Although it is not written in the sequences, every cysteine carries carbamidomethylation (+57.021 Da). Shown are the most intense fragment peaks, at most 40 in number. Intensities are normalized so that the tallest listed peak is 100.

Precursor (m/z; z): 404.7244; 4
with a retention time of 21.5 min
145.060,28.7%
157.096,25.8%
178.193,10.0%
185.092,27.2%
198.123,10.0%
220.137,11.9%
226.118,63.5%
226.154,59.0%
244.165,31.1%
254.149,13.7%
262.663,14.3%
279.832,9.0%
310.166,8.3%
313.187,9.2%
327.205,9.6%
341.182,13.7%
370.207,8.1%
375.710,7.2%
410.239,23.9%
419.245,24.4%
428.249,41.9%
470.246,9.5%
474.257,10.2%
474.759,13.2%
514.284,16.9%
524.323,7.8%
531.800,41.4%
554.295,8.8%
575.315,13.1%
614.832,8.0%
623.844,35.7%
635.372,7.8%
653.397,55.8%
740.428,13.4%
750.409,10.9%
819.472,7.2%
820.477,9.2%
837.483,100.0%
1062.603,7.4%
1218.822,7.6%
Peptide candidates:
- GSPKPSPQPSPKPSPK, 0.99
Formula: C72H118N20O22; Theoretical neutral mass: 1614.8730 Da; Precursor error: -2.8 ppm; Bonds covered: 9 of 15; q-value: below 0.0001; Species: Homo sapiens; Precursor neutral mass: 1614.868 Da; Stretches of unproven order: G1-S2, P3-K4, P7-Q8, P11-K12, P13-S14, P15-K16
Peak identities: 145.06 -> b2+ | 157.10 -> y3-H2O++ | 185.09 -> SP internal | 198.12 -> PQ-CO internal | 226.12 -> PQ internal | 226.15 -> y2-H2O+ | 244.17 -> y2+ | 279.83 -> y8+++ | 313.19 -> y3-H2O+ | 327.21 -> y6++ | 370.21 -> b4+ | 410.24 -> y4-H2O+ | 419.25 -> y8++ | 428.25 -> y4+ | 474.76 -> y9-NH3++ | 531.80 -> y10++ | 554.30 -> b6+ | 575.32 -> y11++ | 614.83 -> y12-H2O++ | 623.84 -> y12++ | 653.40 -> y6+ | 740.43 -> y7+ | 819.47 -> y8-H2O+ | 837.48 -> y8+ | 1062.60 -> y10+

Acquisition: organism=Homo sapiens. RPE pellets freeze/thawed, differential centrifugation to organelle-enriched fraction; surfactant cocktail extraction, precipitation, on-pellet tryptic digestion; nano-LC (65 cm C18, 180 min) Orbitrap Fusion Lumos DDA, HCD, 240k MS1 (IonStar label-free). The peptides result from digestion with trypsin. The spectra were recorded on Orbitrap Fusion Lumos.